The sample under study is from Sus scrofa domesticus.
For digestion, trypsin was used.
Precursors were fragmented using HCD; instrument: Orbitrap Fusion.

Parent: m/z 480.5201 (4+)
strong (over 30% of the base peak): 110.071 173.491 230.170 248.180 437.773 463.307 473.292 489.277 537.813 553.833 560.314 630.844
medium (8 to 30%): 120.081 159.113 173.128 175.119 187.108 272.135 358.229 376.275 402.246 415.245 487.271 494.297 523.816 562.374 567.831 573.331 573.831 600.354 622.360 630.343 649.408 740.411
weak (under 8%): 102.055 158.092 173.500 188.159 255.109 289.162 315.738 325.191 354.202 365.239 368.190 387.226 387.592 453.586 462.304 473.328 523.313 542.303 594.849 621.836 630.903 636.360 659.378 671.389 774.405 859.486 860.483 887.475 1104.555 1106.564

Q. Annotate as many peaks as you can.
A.
175.119 y1
289.162 y2
402.246 y3
489.277 y4
560.314 y5
659.378 y6
774.405 y7
437.773 b4^2
473.292 b5^2
537.813 b6^2
573.331 b7^2
630.844 b8^2
158.092 y1-17
272.135 y2-17
542.303 y5-18
621.836 b8-18^2
102.055 imm E
230.170 tag ion
573.831 b7^2 13C

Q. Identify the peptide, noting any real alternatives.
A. (+229.16)-K(+229.16)ATDAEADVASLNR
Estimated probability: 99%